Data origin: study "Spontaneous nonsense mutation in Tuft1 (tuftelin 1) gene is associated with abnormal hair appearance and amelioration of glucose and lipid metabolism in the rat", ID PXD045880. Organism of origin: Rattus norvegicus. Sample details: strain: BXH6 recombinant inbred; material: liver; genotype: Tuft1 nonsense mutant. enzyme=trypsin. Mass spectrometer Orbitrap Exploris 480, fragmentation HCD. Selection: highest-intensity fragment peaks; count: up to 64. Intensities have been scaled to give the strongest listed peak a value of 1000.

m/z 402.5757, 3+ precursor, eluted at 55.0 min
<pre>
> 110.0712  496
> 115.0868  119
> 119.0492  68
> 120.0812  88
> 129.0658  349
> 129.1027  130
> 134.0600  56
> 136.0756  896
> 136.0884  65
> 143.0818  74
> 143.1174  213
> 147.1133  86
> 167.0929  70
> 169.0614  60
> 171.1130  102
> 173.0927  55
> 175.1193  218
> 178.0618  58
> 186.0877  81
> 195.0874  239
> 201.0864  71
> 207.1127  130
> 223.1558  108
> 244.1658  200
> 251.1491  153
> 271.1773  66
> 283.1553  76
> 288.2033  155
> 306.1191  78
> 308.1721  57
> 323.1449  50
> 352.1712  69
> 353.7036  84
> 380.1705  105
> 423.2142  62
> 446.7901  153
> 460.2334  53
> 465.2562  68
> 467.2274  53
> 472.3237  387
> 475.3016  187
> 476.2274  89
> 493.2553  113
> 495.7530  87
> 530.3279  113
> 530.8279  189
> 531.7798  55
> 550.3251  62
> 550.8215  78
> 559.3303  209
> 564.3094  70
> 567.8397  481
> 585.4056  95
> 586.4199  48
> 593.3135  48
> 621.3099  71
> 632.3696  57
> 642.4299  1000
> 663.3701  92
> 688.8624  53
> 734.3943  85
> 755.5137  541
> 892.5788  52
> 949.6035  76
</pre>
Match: AGQGHIGLALLR (0.99)
Explained intensity: 60%
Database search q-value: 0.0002
Precursor neutral mass: 1204.705 Da
Fragment matches: 175.1193 y1; 288.2033 y2; 472.3237 y4; 585.4056 y5; 642.4299 y6; 755.5137 y7; 892.5788 y8; 446.7901 y8(2+); 475.3016 y9(2+); 567.8397 y11(2+); 129.0658 b2; 621.3099 b7; 734.3943 b8; 271.1773 y2-NH3; 559.3303 y11-NH3(2+); 593.3135 a7; 143.1174 internal-IG-CO; 167.0929 internal-GH-CO; 171.1130 internal-IG; 186.0877 internal-GQ; 195.0874 internal-GH; 223.1558 internal-HI-CO; 251.1491 internal-HI; 308.1721 internal-GHI; 323.1449 internal-QGH; 380.1705 internal-GQGH; 110.0712 immonium H